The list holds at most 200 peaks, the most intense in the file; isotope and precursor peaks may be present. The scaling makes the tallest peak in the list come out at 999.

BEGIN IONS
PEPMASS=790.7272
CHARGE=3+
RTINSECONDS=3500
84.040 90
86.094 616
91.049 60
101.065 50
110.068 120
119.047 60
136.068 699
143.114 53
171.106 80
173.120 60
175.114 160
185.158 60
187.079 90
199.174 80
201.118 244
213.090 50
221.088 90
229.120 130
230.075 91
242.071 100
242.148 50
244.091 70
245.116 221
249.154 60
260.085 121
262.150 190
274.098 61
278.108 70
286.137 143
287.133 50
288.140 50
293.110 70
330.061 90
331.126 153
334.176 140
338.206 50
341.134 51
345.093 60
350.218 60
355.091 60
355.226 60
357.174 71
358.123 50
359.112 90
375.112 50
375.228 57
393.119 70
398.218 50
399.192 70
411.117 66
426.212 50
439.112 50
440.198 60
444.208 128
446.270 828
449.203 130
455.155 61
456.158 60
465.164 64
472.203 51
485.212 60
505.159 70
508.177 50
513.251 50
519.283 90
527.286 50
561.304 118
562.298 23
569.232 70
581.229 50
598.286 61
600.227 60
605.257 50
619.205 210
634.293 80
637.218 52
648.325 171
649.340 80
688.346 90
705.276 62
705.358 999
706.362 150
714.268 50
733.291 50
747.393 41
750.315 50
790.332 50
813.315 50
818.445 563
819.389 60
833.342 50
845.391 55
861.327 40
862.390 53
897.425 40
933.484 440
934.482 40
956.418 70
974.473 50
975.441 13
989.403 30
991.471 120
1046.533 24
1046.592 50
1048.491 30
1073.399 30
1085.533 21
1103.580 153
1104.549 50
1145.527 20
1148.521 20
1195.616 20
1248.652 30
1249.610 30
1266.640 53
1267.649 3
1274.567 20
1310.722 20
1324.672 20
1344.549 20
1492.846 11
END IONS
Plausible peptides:
- LLQDDNYEIYGLDIGSDAISR [confident]
PTMs: none | Formula: C103H160N26O38 | Theoretical neutral mass: 2369.1387 Da | Mass error: +8.9 ppm | Measured neutral mass: 2369.160 Da
Marked peaks: y7 = 705.358, y4 = 446.270, imm L/I = 86.094, y8 = 818.445, y9 = 933.484, y2-NH3 = 245.116, y2 = 262.150, y6 = 648.325, y1 = 175.114, int(GSDA) = 331.126, y11 = 1103.580, y7+i = 706.362, int(GLD) = 286.137, int(IYG) = 334.176, int(LD) = 229.120, int(YGLD) = 449.203, int(GSD) = 260.085, b8 = 991.471, y5 = 561.304, int(DN) = 230.075, y7-NH3 = 688.346, a2 = 199.174, int(LQD) = 357.174, int(YE) = 293.110, int(QD) = 244.091, b3 = 355.226, y3 = 375.228, b7-NH3 = 845.391, b7 = 862.390, y12 = 1266.640, int(LQDD) = 472.203, int(LQ) = 242.148, b3-NH3 = 338.206, int(DDNY) = 508.177, b9 = 1104.549, y9+i = 934.482, y12-H2O = 1248.652, b10-H2O = 1249.610, y10 = 1046.533, y5+i = 562.298, y11-H2O = 1085.533, y12+i = 1267.649

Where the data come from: Protein digestion was performed with trypsin.